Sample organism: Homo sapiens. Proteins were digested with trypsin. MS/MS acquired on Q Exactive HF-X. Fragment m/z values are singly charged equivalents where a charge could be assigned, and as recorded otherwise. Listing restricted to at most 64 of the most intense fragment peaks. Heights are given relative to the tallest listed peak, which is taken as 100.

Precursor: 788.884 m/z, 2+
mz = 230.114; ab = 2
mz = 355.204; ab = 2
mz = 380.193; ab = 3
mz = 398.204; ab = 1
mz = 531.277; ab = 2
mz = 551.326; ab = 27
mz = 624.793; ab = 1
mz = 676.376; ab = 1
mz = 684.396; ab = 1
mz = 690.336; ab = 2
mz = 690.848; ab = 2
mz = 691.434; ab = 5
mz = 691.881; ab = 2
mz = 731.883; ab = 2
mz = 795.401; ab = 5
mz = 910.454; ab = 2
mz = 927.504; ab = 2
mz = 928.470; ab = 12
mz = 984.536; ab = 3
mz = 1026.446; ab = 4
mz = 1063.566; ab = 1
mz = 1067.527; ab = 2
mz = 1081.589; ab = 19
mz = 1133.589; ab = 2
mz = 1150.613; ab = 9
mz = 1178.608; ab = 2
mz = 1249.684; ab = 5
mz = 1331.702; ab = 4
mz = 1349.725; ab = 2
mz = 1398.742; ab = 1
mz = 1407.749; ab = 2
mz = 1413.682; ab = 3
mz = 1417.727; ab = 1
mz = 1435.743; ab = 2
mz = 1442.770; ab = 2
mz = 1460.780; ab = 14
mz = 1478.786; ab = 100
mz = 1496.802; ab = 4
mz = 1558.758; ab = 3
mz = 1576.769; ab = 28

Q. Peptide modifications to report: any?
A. Yes. To be listed: phosphorylation on S5, a SILAC label on K8 and a heavy SILAC label on R15.

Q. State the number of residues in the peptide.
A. Residues: 15.

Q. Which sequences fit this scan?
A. AGTVS[Phospho]PGK[Label:2H(4)]EDPVSSR[Label:13C(6)] [firm, 99%]

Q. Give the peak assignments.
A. 230.114 = b3, 355.204 = y3, 398.204 = y7^2, 551.326 = y5, 624.793 = y11^2, 684.396 = b8-H3PO4, 795.401 = y7, 927.504 = y8, 928.470 = b10-H3PO4, 984.536 = y9, 1026.446 = b10, 1063.566 = y10-H2O, 1081.589 = y10, 1150.613 = y11-H3PO4, 1249.684 = y12-H3PO4, 1407.749 = y14-H3PO4, 1576.769 = precursor

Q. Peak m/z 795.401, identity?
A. m/z 795.401 is assigned as y7, that is, the last 7 residues (EDPVSSR), charge 1+.

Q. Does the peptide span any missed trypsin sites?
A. No, none.

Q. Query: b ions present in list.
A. b3 and b10.